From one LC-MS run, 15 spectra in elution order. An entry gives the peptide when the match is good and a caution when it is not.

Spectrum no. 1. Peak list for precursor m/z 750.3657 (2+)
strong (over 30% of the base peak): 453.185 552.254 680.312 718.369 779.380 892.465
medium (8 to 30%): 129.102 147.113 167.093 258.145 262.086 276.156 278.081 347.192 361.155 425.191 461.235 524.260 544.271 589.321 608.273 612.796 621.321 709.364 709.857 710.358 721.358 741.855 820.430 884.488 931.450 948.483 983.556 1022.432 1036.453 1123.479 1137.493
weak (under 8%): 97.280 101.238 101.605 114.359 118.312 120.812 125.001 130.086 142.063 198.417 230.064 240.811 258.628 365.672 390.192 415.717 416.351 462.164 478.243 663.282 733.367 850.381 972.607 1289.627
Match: SGNH[Carbamidomethyl]VQVIM[Oxidation]NAEK, leaning, 70%
Peak assignments: 147.11 (y1) | 276.16 (y2) | 347.19 (y3) | 461.24 (y4) | 608.27 (y5) | 721.36 (y6) | 820.43 (y7) | 948.48 (y8) | 621.32 (y10++) | 453.19 (b4) | 552.25 (b5) | 680.31 (b6) | 779.38 (b7) | 390.19 (b7++) | 892.47 (b8) | 612.80 (b11++) | 129.10 (y1-H2O) | 130.09 (y1-NH3) | 258.15 (y2-H2O) | 544.27 (y5-CH4SO) | 884.49 (y8-CH4SO) | 931.45 (y8-NH3) | 983.56 (y9-CH4SO) | 589.32 (y10-CH4SO++) | 663.28 (b6-NH3) | 1289.63 (b12-CH4SO) | 425.19 (a4) | 524.26 (a5) | 718.37 (precursor-CH4SO++) | 741.86 (precursor-NH3++) | 262.09 (int M[Oxidation]N) | 462.16 (int M[Oxidation]NAE)

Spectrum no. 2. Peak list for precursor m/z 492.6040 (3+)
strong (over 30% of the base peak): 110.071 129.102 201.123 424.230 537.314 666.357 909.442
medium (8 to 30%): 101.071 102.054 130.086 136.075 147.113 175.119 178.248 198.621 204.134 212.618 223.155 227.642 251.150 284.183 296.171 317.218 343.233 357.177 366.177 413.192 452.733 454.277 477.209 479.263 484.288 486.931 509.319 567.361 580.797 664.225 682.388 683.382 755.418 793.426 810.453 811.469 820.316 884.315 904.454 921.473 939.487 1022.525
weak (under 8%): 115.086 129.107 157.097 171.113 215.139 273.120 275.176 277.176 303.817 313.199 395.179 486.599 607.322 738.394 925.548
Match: [Acetyl]-RPQIEQDLHIGK, fairly confident, 85%
Modified residues: acetylation on the N-terminus
Explained intensity: 66%
Peak assignments: 147.11 (y1) | 204.13 (y2) | 317.22 (y3) | 454.28 (y4) | 227.64 (y4++) | 567.36 (y5) | 284.18 (y5++) | 682.39 (y6) | 810.45 (y7) | 939.49 (y8) | 296.17 (b2) | 424.23 (b3) | 212.62 (b3++) | 537.31 (b4) | 666.36 (b5) | 909.44 (b7) | 1022.53 (b8) | 129.10 (y1-H2O) | 130.09 (y1-NH3) | 793.43 (y7-NH3) | 921.47 (y8-H2O) | 509.32 (a4) | 486.60 (precursor-H2O+++) | 486.93 (precursor-NH3+++) | 171.11 (int IG) | 223.16 (int LH-CO) | 251.15 (int LH) | 357.18 (int QDL) | 366.18 (int DLH) | 479.26 (int DLHI) | 101.07 (Imm-Q) | 102.05 (Imm-E) | 110.07 (Imm-H)

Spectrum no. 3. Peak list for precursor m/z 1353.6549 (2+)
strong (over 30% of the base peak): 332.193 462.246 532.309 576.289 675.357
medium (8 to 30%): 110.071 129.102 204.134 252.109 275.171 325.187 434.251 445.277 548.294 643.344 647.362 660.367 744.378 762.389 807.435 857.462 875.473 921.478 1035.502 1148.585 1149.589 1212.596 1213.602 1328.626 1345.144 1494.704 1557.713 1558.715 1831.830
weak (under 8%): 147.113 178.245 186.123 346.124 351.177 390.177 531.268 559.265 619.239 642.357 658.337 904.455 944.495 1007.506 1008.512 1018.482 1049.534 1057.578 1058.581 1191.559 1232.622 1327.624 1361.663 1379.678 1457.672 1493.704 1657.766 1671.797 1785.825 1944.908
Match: VGQHNIS[Formyl]LC[Carbamidomethyl]ITQDYQNFQSLGGAK, doubtful, 25% or VGQHNISLC[Carbamidomethyl]IT[Formyl]QDYQNFQSLGGAK, doubtful, 10%
Peak assignments for the first candidate: 147.11 (y1) | 275.17 (y3) | 332.19 (y4) | 445.28 (y5) | 532.31 (y6) | 660.37 (y7) | 807.44 (y8) | 921.48 (y9) | 1049.53 (y10) | 1212.60 (y11) | 1327.62 (y12) | 1379.68 (b12) | 1494.70 (b13) | 1657.77 (b14) | 1785.83 (b15) | 642.36 (y7-H2O) | 643.34 (y7-NH3) | 904.46 (y9-NH3) | 1361.66 (b12-H2O) | 129.10 (a2) | 1345.14 (precursor-NH3++) | 390.18 (int QNF) | 110.07 (Imm-H) | 1213.60 (y11 M+1) | 1328.63 (y12 M+1)

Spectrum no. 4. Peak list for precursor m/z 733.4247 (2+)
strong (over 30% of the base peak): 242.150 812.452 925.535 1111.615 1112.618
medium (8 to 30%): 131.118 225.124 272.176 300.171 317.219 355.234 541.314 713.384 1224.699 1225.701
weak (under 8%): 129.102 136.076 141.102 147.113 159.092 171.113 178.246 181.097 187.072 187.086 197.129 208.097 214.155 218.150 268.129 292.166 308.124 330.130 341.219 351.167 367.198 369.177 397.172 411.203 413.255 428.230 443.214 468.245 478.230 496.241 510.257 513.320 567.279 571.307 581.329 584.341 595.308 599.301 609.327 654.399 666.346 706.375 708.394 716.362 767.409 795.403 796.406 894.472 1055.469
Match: LQIWIVED[Dehydrated]GIVAK, fairly confident, 85%
Modified residues: dehydration on D8
Explained intensity: 78%
Peak assignments: 147.11 (y1) | 218.15 (y2) | 317.22 (y3) | 584.34 (y6) | 713.38 (y7) | 812.45 (y8) | 925.54 (y9) | 1111.62 (y10) | 1224.70 (y11) | 242.15 (b2) | 355.23 (b3) | 541.31 (b4) | 654.40 (b5) | 129.10 (y1-H2O) | 225.12 (b2-NH3) | 214.16 (a2) | 513.32 (a4) | 171.11 (int GI) | 268.13 (int D[Dehydrated]GI) | 272.18 (int IW-CO) | 300.17 (int IW) | 341.22 (int GIVA) | 367.20 (int D[Dehydrated]GIV) | 397.17 (int ED[Dehydrated]GI) | 413.26 (int IWI) | 428.23 (int QIW) | 159.09 (Imm-W) | 1112.62 (y10 M+1) | 1225.70 (y11 M+1)

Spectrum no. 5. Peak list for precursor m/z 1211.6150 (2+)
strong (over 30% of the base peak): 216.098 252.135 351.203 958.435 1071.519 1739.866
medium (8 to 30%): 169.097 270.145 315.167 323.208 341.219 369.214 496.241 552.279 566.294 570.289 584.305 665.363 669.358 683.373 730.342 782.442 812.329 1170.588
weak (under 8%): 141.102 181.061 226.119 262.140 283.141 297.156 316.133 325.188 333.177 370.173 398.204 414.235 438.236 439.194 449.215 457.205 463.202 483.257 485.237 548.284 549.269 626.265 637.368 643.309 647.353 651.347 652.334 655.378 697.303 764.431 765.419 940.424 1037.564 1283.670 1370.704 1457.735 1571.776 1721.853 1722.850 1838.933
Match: SQVPATVPANSSIVLPMSFYADK, confident, 99%
Modified residues: none
Explained intensity: 75%
Peak assignments: 262.14 (y2) | 333.18 (y3) | 496.24 (y4) | 643.31 (y5) | 730.34 (y6) | 958.44 (y8) | 1071.52 (y9) | 1170.59 (y10) | 1283.67 (y11) | 1370.70 (y12) | 1457.74 (y13) | 1571.78 (y14) | 1739.87 (y16) | 1838.93 (y17) | 216.10 (b2) | 315.17 (b3) | 483.26 (b5) | 584.31 (b6) | 683.37 (b7) | 940.42 (y8-H2O) | 1721.85 (y16-H2O) | 1722.85 (y16-NH3) | 297.16 (b3-H2O) | 566.29 (b6-H2O) | 665.36 (b7-H2O) | 655.38 (a7) | 141.10 (int PA-CO) | 169.10 (int PA) | 252.14 (int PAT-H2O) | 270.15 (int PAT) | 283.14 (int PAN) | 316.13 (int PMS) | 325.19 (int QVP) | 369.21 (int VPAT) | 370.17 (int PANS) | 457.21 (int PANSS) | 463.20 (int PMSF) | 570.29 (int PANSSI) | 626.27 (int PMSFY) | 697.30 (int PMSFYA)

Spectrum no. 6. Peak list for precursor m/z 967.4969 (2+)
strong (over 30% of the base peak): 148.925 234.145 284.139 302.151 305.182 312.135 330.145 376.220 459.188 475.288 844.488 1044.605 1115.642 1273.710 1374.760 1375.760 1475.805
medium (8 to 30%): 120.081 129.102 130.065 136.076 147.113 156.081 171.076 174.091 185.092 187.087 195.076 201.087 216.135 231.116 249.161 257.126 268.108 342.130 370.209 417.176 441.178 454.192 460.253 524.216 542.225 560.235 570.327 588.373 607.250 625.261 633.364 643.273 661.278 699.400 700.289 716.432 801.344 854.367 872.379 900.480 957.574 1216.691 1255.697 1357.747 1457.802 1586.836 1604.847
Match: [Acetyl]-TWETTGTASLQQLVAASK, doubtful, 35% or [Acetyl]-TWETTGTASLQQIVAASK, doubtful, 35%
Peak assignments for the first candidate: 147.11 (y1) | 234.15 (y2) | 305.18 (y3) | 376.22 (y4) | 475.29 (y5) | 588.37 (y6) | 716.43 (y7) | 844.49 (y8) | 957.57 (y9) | 1044.61 (y10) | 1115.64 (y11) | 1216.69 (y12) | 1273.71 (y13) | 1374.76 (y14) | 1475.81 (y15) | 1604.85 (y16) | 330.15 (b2) | 459.19 (b3) | 560.24 (b4) | 661.28 (b5) | 129.10 (y1-H2O) | 216.14 (y2-H2O) | 699.40 (y7-NH3) | 1255.70 (y13-H2O) | 1457.80 (y15-H2O) | 1586.84 (y16-H2O) | 312.14 (b2-H2O) | 441.18 (b3-H2O) | 542.23 (b4-H2O) | 643.27 (b5-H2O) | 700.29 (b6-H2O) | 801.34 (b7-H2O) | 872.38 (b8-H2O) | 302.15 (a2) | 257.13 (int QQ) | 370.21 (int LQQ) | 417.18 (int WET) | 1375.76 (y14 M+1)

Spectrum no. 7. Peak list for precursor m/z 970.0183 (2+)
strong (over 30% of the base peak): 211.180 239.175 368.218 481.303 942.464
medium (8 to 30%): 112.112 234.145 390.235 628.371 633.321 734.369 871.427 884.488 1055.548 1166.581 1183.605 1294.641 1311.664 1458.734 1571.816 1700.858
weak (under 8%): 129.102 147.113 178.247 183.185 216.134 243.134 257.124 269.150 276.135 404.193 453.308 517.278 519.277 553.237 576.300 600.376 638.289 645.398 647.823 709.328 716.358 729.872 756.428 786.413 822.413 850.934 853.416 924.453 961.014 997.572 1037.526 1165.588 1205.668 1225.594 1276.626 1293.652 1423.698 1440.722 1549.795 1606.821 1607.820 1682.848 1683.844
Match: [Delta:H(2)C(2)]-VLELFQQIAHTGGEGVSK, fairly confident, 85%
Modified residues: an acetaldehyde adduct on the N-terminus
Explained intensity: 93%
Peak assignments: 147.11 (y1) | 234.15 (y2) | 390.24 (y4) | 519.28 (y5) | 576.30 (y6) | 633.32 (y7) | 734.37 (y8) | 871.43 (y9) | 942.46 (y10) | 1055.55 (y11) | 1183.61 (y12) | 1311.66 (y13) | 1458.73 (y14) | 729.87 (y14++) | 1571.82 (y15) | 786.41 (y15++) | 1700.86 (y16) | 850.93 (y16++) | 239.18 (b2) | 368.22 (b3) | 481.30 (b4) | 628.37 (b5) | 756.43 (b6) | 884.49 (b7) | 997.57 (b8) | 1205.67 (b10) | 1549.80 (b14) | 1606.82 (b15) | 129.10 (y1-H2O) | 216.13 (y2-H2O) | 716.36 (y8-H2O) | 853.42 (y9-H2O) | 924.45 (y10-H2O) | 1165.59 (y12-H2O) | 1166.58 (y12-NH3) | 1293.65 (y13-H2O) | 1294.64 (y13-NH3) | 647.82 (y13-NH3++) | 1440.72 (y14-H2O) | 1682.85 (y16-H2O) | 1683.84 (y16-NH3) | 211.18 (a2) | 453.31 (a4) | 600.38 (a5) | 961.01 (precursor-H2O++) | 243.13 (int LE) | 257.12 (int QQ) | 276.14 (int FQ) | 404.19 (int FQQ) | 517.28 (int LFQQ) | 1607.82 (b15 M+1)

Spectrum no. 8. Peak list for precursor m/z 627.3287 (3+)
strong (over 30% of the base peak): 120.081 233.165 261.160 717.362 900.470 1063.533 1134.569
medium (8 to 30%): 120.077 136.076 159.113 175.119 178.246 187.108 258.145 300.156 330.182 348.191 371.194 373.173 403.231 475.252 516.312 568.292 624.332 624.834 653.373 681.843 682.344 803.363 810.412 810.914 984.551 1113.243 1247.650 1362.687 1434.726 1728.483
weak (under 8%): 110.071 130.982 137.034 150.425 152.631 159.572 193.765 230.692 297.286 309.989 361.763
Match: FLSVADLAYGW[Trp->Kynurenin]HILDR, fairly confident, 90%
Modified residues: oxidation to kynurenine on W11
Explained intensity: 82%
Peak assignments: 175.12 (y1) | 403.23 (y3) | 516.31 (y4) | 653.37 (y5) | 900.47 (y7) | 1063.53 (y8) | 1134.57 (y9) | 1247.65 (y10) | 624.33 (y10++) | 1362.69 (y11) | 681.84 (y11++) | 717.36 (y12++) | 810.41 (y14++) | 261.16 (b2) | 348.19 (b3) | 330.18 (b3-H2O) | 233.17 (a2) | 159.11 (int SV-CO) | 187.11 (int SV) | 258.15 (int SVA) | 300.16 (int ADL) | 371.19 (int ADLA) | 373.17 (int SVAD) | 110.07 (Imm-H) | 120.08 (Imm-F) | 136.08 (Imm-Y) | 624.83 (y10++ M+1) | 682.34 (y11++ M+1) | 810.91 (y14++ M+1)

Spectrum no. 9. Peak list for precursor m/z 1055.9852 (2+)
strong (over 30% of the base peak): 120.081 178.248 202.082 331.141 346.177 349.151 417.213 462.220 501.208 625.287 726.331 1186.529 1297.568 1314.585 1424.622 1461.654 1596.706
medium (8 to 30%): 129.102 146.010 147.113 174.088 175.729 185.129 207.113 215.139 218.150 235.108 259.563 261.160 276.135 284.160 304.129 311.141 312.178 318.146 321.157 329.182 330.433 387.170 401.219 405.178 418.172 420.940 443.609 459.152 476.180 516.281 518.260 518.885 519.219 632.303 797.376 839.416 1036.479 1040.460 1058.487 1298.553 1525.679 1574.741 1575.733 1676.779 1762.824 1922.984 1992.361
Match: NSFSTLFQEW[Dioxidation]LTYDEAK, fairly confident, 90%
Modified residues: dioxidation on W10
Explained intensity: 66%
Peak assignments: 147.11 (y1) | 218.15 (y2) | 462.22 (y4) | 625.29 (y5) | 726.33 (y6) | 839.42 (y7) | 1186.53 (y9) | 1314.59 (y10) | 1461.65 (y11) | 1574.74 (y12) | 1762.82 (y14) | 202.08 (b2) | 349.15 (b3) | 797.38 (b7) | 129.10 (y1-H2O) | 329.18 (y3-H2O) | 1040.46 (y8-NH3) | 1297.57 (y10-NH3) | 331.14 (b3-H2O) | 418.17 (b4-H2O) | 519.22 (b5-H2O) | 632.30 (b6-H2O) | 1036.48 (b9-H2O) | 174.09 (a2) | 321.16 (a3) | 207.11 (int SF-CO) | 215.14 (int TL) | 235.11 (int SF) | 261.16 (int LF) | 276.14 (int FQ) | 387.17 (int FQE-H2O) | 405.18 (int FQE) | 476.18 (int QEW[Dioxidation]) | 518.26 (int LFQE) | 120.08 (Imm-F) | 1575.73 (y12 M+1)

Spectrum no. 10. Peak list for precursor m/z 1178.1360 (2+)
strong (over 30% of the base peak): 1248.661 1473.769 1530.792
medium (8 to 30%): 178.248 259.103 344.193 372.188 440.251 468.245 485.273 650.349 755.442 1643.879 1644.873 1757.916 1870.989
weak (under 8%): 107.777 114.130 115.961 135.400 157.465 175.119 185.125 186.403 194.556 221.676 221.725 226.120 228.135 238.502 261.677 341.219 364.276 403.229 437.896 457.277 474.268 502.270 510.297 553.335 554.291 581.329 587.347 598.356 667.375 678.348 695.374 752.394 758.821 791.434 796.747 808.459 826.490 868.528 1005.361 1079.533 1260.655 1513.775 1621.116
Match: GSNLLLNIGPQPN[Ammonia-loss]GELPALALDR, leaning, 70%
Peak assignments: 175.12 (y1) | 403.23 (y3) | 474.27 (y4) | 587.35 (y5) | 755.44 (y7) | 868.53 (y8) | 1248.66 (y12) | 1473.77 (y14) | 1530.79 (y15) | 1643.88 (y16) | 1757.92 (y17) | 1870.99 (y18) | 259.10 (b3) | 372.19 (b4) | 485.27 (b5) | 598.36 (b6) | 1513.78 (y15-NH3) | 468.25 (b5-NH3) | 581.33 (b6-NH3) | 695.37 (b7-NH3) | 808.46 (b8-NH3) | 344.19 (a4) | 457.28 (a5) | 226.12 (int PQ) | 228.14 (int NL) | 341.22 (int NLL) | 1644.87 (y16 M+1)

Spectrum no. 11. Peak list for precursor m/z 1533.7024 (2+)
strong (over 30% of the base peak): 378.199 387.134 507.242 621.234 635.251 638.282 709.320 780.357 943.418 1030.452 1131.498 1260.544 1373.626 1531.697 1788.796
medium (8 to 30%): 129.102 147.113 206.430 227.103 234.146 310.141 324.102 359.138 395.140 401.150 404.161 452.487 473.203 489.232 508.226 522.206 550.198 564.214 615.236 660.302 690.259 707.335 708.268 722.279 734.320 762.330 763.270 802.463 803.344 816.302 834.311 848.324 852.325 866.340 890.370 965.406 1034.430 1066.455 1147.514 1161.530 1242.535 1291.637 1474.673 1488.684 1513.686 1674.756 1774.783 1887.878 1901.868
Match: GSSPEC[Carbamidomethyl]YAISLLNE[Methyl]GTIETSYAAMEGSSK, fairly confident, 90%
Modified residues: carbamidomethylation on C6 and methylation on E14
Explained intensity: 77%
Peak assignments: 147.11 (y1) | 234.15 (y2) | 378.20 (y4) | 507.24 (y5) | 638.28 (y6) | 709.32 (y7) | 780.36 (y8) | 943.42 (y9) | 1030.45 (y10) | 1131.50 (y11) | 1260.54 (y12) | 1373.63 (y13) | 1474.67 (y14) | 1531.70 (y15) | 1674.76 (y16) | 1788.80 (y17) | 1901.87 (y18) | 852.33 (b8) | 965.41 (b9) | 129.10 (y1-H2O) | 489.23 (y5-H2O) | 1242.54 (y12-H2O) | 1513.69 (y15-H2O) | 763.27 (b7-H2O) | 834.31 (b8-H2O) | 1034.43 (b10-H2O) | 1147.51 (b11-H2O) | 227.10 (int PE) | 324.10 (int C[Carbamidomethyl]Y) | 387.13 (int PEC[Carbamidomethyl]) | 395.14 (int C[Carbamidomethyl]YA) | 508.23 (int C[Carbamidomethyl]YAI) | 550.20 (int PEC[Carbamidomethyl]Y) | 621.23 (int PEC[Carbamidomethyl]YA) | 734.32 (int PEC[Carbamidomethyl]YAI)

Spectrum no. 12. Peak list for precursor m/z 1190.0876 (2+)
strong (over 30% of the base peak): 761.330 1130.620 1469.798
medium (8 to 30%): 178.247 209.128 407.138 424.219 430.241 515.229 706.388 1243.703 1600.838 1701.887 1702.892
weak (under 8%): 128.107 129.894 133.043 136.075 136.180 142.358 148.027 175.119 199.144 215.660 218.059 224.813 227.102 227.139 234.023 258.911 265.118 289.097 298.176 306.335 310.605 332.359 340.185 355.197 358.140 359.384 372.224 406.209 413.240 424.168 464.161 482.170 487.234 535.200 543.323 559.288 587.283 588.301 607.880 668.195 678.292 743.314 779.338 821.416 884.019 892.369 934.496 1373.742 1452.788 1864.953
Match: [Acetyl]-LAAGC[Carbamidomethyl]YTMPEIPVIDYLPASR, fairly confident, 90%
Modified residues: acetylation on the N-terminus and carbamidomethylation on C5
Explained intensity: 80%
Peak assignments: 175.12 (y1) | 430.24 (y4) | 543.32 (y5) | 706.39 (y6) | 821.42 (y7) | 934.50 (y8) | 1130.62 (y10) | 1243.70 (y11) | 1469.80 (y13) | 1600.84 (y14) | 1701.89 (y15) | 1864.95 (y16) | 227.14 (b2) | 298.18 (b3) | 355.20 (b4) | 515.23 (b5) | 678.29 (b6) | 779.34 (b7) | 209.13 (b2-H2O) | 761.33 (b7-H2O) | 892.37 (b8-H2O) | 128.11 (a1) | 199.14 (a2) | 487.23 (a5) | 218.06 (int GC[Carbamidomethyl]) | 227.10 (int PE) | 265.12 (int YT) | 289.10 (int AGC[Carbamidomethyl]) | 340.19 (int PEI) | 358.14 (int MPE) | 482.17 (int GC[Carbamidomethyl]YT) | 588.30 (int PVIDY) | 133.04 (Imm-C(cam)) | 136.08 (Imm-Y) | 1702.89 (y15 M+1)

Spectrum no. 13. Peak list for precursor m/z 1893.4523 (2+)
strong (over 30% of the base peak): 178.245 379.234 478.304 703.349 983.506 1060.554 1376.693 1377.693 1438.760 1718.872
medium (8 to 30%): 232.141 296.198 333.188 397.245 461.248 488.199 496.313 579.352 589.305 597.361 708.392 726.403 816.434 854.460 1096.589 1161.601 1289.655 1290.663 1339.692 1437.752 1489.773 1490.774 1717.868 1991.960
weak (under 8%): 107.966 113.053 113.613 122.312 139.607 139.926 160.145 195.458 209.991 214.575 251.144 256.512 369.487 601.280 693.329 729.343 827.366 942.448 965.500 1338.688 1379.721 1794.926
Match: VGLTVTE[Methyl]QE[Methyl]LQNVLNEGTDPMLSQTPFINQQTGR, doubtful, 10% or VGLTVTE[Methyl]QELQNVLNE[Methyl]GTDPMLSQTPFINQQTGR, doubtful, 10% or VGLTVTEQE[Methyl]LQNVLNE[Methyl]GTDPMLSQTPFINQQTGR, doubtful, 10%
Peak assignments for the first candidate: 232.14 (y2) | 333.19 (y3) | 461.25 (y4) | 589.31 (y5) | 703.35 (y6) | 816.43 (y7) | 1060.55 (y9) | 1161.60 (y10) | 1289.66 (y11) | 1376.69 (y12) | 1489.77 (y13) | 1717.87 (y15) | 1377.69 (y12 M+1) | 1490.77 (y13 M+1) | 1718.87 (y15 M+1)

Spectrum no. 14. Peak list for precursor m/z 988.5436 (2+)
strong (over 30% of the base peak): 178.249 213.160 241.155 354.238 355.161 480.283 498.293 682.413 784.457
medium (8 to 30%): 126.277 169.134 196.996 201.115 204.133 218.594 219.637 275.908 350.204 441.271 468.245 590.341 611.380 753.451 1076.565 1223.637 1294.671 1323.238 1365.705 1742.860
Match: [Delta:H(2)C(2)]-TILSGIAAFYEPEQLIGK, fairly confident, 90%
Modified residues: an acetaldehyde adduct on the N-terminus
Explained intensity: 76%
Protein: Methionine--tRNA ligase (metG, A0A2M8TIC0)
Location: 622-639
Peak assignments: 204.13 (y2) | 784.46 (y7) | 1076.57 (y9) | 1223.64 (y10) | 1294.67 (y11) | 1365.71 (y12) | 241.16 (b2) | 354.24 (b3) | 441.27 (b4) | 498.29 (b5) | 611.38 (b6) | 682.41 (b7) | 753.45 (b8) | 480.28 (b5-H2O) | 213.16 (a2) | 355.16 (int PEQ) | 468.25 (int PEQL)

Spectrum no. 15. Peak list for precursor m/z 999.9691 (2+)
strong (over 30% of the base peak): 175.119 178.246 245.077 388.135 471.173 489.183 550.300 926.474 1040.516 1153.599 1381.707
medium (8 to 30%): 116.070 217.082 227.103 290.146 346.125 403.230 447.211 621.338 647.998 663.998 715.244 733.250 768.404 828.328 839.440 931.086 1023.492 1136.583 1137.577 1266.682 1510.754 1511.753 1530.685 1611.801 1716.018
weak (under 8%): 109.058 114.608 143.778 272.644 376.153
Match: DEE[Methyl]TEDILNSAFAFLDR, fairly confident, 90%
Modified residues: methylation on E3
Explained intensity: 82%
Peak assignments: 175.12 (y1) | 290.15 (y2) | 403.23 (y3) | 550.30 (y4) | 621.34 (y5) | 768.40 (y6) | 839.44 (y7) | 926.47 (y8) | 1040.52 (y9) | 1153.60 (y10) | 1266.68 (y11) | 1381.71 (y12) | 1510.75 (y13) | 1611.80 (y14) | 245.08 (b2) | 388.14 (b3) | 489.18 (b4) | 733.25 (b6) | 1023.49 (y9-NH3) | 1136.58 (y10-NH3) | 471.17 (b4-H2O) | 715.24 (b6-H2O) | 828.33 (b7-H2O) | 217.08 (a2) | 346.13 (int TED) | 1137.58 (y10-NH3 M+1) | 1511.75 (y13 M+1)

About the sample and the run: The sample material stems from Prevotella intermedia ATCC 25611 = DSM 20706. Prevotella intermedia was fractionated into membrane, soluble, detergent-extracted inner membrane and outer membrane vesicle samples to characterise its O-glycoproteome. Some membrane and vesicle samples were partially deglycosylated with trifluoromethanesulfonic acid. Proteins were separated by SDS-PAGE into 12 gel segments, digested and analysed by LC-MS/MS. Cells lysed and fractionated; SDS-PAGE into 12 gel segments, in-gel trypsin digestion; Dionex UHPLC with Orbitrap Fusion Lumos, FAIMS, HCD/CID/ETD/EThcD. The proteins had been digested by trypsin. Recorded on Orbitrap Fusion Lumos.